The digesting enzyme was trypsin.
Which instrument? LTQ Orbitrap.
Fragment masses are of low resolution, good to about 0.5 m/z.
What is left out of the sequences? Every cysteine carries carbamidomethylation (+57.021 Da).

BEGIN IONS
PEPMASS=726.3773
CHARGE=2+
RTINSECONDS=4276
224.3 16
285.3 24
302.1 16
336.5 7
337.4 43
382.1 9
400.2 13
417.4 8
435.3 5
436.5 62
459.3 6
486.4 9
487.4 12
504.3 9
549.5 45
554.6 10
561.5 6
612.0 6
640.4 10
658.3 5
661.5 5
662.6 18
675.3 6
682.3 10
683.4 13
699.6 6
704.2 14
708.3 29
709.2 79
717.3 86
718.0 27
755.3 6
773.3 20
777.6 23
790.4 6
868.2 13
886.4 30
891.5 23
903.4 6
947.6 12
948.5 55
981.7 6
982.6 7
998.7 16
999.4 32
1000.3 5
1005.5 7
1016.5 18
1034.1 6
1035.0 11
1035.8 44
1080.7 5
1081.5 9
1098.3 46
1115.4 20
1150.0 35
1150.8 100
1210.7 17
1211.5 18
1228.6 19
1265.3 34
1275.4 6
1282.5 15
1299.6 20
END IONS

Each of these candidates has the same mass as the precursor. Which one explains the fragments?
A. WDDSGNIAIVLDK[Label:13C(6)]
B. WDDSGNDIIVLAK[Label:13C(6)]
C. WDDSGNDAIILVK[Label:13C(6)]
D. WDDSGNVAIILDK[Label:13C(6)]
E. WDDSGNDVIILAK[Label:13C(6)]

Answer: B (WDDSGNDIIVLAK[Label:13C(6)]).

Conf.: 99%
Explained peaks: y11 = 1150.8; parent-H2O^2 = 717.3; y4 = 436.5; y9 = 948.5; y5 = 549.5; y10 = 1035.8; y3 = 337.4; b9-NH3 = 999.4; b8-NH3 = 886.4; y8 = 891.5; y7 = 777.6; b10 = 1115.4; b7-NH3 = 773.3; b12 = 1299.6; b11 = 1228.6; y6 = 662.6; b11-NH3 = 1211.5; b9 = 1016.5; b11-H2O = 1210.7; b2 = 302.1; y2 = 224.3; b12-NH3 = 1282.5; b4 = 504.3; b3 = 417.4; b6 = 675.3; b8 = 903.4; b5 = 561.5; b7 = 790.4; b9-NH3+i = 1000.3; b6-NH3 = 658.3